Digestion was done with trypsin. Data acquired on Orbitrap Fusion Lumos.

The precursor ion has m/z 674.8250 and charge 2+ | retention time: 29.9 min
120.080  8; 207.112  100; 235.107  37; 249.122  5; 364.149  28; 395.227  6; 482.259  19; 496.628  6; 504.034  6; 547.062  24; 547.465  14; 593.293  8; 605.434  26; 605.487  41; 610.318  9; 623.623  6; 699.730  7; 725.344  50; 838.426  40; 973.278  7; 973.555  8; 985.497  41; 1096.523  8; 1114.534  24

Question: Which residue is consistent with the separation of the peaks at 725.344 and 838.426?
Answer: Here the gap is 113.082, a match for leucine or isoleucine (L/I) with its residue mass of 113.084.

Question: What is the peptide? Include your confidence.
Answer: SFEFIDQSFTK [0.99]

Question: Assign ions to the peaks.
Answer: 207.112: a2, 725.344: y6, 985.497: y8, 838.426: y7, 235.107: b2, 364.149: b3, 1114.534: y9, 482.259: y4, 610.318: y5, 593.293: y5-NH3, 120.080: immonium F, 1096.523: y9-H2O, 395.227: y3, 249.122: FT internal

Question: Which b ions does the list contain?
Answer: b2 and b3.

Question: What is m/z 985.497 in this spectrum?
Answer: The ion y8 accounts for m/z 985.497: the last 8 residues (FIDQSFTK), charge 1+.

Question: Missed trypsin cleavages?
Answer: No missed cleavages.